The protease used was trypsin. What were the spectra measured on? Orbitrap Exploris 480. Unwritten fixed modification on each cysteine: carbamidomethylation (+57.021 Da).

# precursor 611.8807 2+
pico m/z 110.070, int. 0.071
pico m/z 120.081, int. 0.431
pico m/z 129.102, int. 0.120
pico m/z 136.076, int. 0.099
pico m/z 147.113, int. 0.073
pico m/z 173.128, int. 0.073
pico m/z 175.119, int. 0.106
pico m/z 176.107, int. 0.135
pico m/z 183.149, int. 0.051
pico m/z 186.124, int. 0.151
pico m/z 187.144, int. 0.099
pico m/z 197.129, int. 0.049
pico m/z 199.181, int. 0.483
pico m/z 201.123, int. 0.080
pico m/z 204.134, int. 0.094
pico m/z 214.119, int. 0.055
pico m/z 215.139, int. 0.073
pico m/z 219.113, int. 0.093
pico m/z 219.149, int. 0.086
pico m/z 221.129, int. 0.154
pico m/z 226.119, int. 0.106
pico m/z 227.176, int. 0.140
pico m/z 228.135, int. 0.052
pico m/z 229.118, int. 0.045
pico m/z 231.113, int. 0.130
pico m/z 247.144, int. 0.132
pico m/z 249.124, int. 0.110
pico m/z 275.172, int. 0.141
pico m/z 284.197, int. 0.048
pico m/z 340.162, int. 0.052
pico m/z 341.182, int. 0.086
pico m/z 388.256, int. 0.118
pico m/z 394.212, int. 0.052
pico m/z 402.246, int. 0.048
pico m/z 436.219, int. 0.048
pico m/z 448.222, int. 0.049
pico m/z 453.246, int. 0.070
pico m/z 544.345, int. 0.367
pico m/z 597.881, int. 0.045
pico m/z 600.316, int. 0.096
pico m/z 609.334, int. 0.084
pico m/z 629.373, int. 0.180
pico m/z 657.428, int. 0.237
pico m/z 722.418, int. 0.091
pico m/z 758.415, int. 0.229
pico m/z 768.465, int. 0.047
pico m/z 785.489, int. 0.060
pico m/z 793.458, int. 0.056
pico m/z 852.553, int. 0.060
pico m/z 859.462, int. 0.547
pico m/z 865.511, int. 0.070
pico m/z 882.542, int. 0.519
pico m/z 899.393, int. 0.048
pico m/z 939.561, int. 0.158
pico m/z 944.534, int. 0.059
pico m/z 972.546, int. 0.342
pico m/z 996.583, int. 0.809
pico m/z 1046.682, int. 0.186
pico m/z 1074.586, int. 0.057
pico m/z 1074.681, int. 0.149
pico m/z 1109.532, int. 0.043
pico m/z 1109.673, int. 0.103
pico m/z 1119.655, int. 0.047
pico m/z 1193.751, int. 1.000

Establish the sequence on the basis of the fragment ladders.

Precursor neutral mass is 1221.747 Da (m/z 611.8807, charge state 2+).

From a start of water plus a proton (19.018), the y ions read from the C-terminal end:
y1 147.113: +128.095 = K
y2 204.134: +57.021 = G
y3 275.172: +71.038 = A
y4 388.256: +113.084 = L/I
y 544.345: +156.089 = possibly R, or G + V (order not shown)
y 657.428: +113.083 = L/I
y 785.489: +128.061 = Q
y 882.542: +97.053 = P
y 939.561: +57.019 = G
y 996.583: +57.022 = G
y 1109.673: +113.090 = L/I
From: last y ion; to: whole peptide (MH+); difference: 113.08 = L/I

b series, N-terminal residue first, counted from a proton (1.007):
b2 227.176: +226.169 = a mass that would fit L/I + L/I
b3 284.197: +57.021 = G

Together the steps give LLGGPQL<gap 156.089>LAGK, with each open stretch written as its mass. Leu and Ile weigh the same, so both are written L.

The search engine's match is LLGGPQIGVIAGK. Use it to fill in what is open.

GV accounts for the 156.089 gap (calc. 156.090).
Its calculated mass is 1221.745 Da, and the precursor gives 1221.747.

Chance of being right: 0.99
Fragment annotation:
129.102: y1-H2O
147.113: y1
186.124: y2-H2O
199.181: a2
204.134: y2
227.176: b2
228.135: LGG internal
275.172: y3
284.197: b3
340.162: GGPQ internal
388.256: y4
544.345: y6
657.428: y7
768.465: y8-NH3
785.489: y8
865.511: y9-NH3
882.542: y9
939.561: y10
996.583: y11
1109.673: y12